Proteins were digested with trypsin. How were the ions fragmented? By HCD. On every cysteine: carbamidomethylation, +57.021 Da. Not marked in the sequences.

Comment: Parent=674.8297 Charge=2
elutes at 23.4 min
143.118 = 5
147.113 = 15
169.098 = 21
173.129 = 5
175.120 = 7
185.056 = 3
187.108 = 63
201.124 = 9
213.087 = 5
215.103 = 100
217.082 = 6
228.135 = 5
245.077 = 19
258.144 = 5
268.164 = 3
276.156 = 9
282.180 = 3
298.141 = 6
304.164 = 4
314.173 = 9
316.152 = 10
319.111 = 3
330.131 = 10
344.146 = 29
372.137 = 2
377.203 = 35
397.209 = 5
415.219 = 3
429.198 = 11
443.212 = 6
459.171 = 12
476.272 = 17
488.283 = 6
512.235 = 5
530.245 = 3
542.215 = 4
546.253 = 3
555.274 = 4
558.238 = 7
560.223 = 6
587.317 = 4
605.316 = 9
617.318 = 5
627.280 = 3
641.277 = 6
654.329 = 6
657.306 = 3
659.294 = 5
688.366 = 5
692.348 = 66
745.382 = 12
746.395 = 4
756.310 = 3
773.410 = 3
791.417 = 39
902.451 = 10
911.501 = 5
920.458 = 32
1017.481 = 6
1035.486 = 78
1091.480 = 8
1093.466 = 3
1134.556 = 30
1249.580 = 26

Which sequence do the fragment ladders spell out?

Charge 2+ and m/z 674.8297 put the neutral mass of the precursor at 1347.645 Da.

y series, reading in from the C-terminus, initial value water plus a proton (19.018):
y1 147.113: +128.095 = K
y2 276.156: +129.043 = E
y3 377.203: +101.047 = T
y4 476.272: +99.069 = V
y5 605.316: +129.044 = E
y6 692.348: +87.032 = S
y7 791.417: +99.069 = V
y8 920.458: +129.041 = E
y9 1035.486: +115.028 = D
y10 1134.556: +99.070 = V
y11 1249.580: +115.024 = D
Delta mass, final y ion to intact peptide (MH+): 99.07 = V

b fragments, read from the N-terminus, starting with one proton (1.007):
b2 215.103: +214.096 = a gap (could be D + V, in either order)
b3 314.173: +99.070 = V
b4 429.198: +115.025 = D
b5 558.238: +129.040 = E
b6 657.306: +99.068 = V

VDVDEVSEVTEK is the matched peptide, and its calculated mass is 1347.641 Da.

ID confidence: confident
Assigned peaks: 147.113 = y1, 173.129 = internal-VT-CO, 187.108 = a2, 201.124 = internal-VT, 215.103 = b2, 217.082 = internal-SE, 245.077 = internal-DE, 258.144 = y2-H2O, 276.156 = y2, 298.141 = internal-EVS-H2O, 314.173 = b3, 316.152 = internal-EVS, 330.131 = internal-DVD, 344.146 = internal-VDE, 377.203 = y3, 415.219 = internal-VSEV, 429.198 = b4, 443.212 = internal-VDEV, 459.171 = internal-DVDE, 476.272 = y4, 530.245 = a5, 558.238 = b5, 605.316 = y5, 657.306 = b6, 692.348 = y6, 773.410 = y7-H2O, 791.417 = y7, 902.451 = y8-H2O, 920.458 = y8, 1017.481 = y9-H2O, 1035.486 = y9, 1134.556 = y10, 1249.580 = y11